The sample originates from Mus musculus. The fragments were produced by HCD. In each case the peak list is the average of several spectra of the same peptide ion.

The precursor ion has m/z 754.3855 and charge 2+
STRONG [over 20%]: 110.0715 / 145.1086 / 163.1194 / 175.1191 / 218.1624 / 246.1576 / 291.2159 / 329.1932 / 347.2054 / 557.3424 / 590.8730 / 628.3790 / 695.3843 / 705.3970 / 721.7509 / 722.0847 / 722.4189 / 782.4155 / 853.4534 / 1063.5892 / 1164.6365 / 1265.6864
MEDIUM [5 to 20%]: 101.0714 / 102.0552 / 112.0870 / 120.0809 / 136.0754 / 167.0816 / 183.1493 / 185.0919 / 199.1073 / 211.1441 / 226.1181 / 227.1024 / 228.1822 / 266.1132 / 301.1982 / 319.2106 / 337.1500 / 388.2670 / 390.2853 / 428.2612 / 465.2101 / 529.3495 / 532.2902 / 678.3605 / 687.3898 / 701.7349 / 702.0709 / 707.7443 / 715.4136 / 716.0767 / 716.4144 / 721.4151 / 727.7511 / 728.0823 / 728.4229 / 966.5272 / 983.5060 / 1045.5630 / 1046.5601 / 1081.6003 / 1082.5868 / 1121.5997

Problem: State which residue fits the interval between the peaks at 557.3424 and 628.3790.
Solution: Subtraction gives 71.0366, which matches the residue mass of alanine (A) (71.0371).

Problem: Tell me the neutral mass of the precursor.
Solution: The m/z less the proton mass (1.00728), all multiplied by 2, is 1506.756 Da.

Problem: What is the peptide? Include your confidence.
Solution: [iTRAQ4plex]-TTPLASPSLS[Phospho]PGR
ID confidence: fairly high, 90%
Runners-up: [iTRAQ4plex]-TTPLASPS[Phospho]LSPGR - very low, 10%

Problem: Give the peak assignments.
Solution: 175.1191 -> y(1), 329.1932 -> y(3), 246.1576 -> b(1), 347.2054 -> b(2), 557.3424 -> b(4), 628.3790 -> b(5), 715.4136 -> b(6), 695.3843 -> y(7)-H3PO4, 782.4155 -> y(8)-H3PO4, 853.4534 -> y(9)-H3PO4, 1063.5892 -> y(11)-H3PO4, 1164.6365 -> y(12)-H3PO4, 1081.6003 -> b(10)-H3PO4, 218.1624 -> a(1), 319.2106 -> a(2), 529.3495 -> a(4), 705.3970 -> prec-H3PO4++, 167.0816 -> internal SP-H2O, 183.1493 -> internal PL-CO, 185.0919 -> internal SP, 199.1073 -> internal TP, 211.1441 -> internal PL, 112.0870 -> R-NH3 immonium, 145.1086 -> tag ion, 1082.5868 -> b(10)-H3PO4 iso1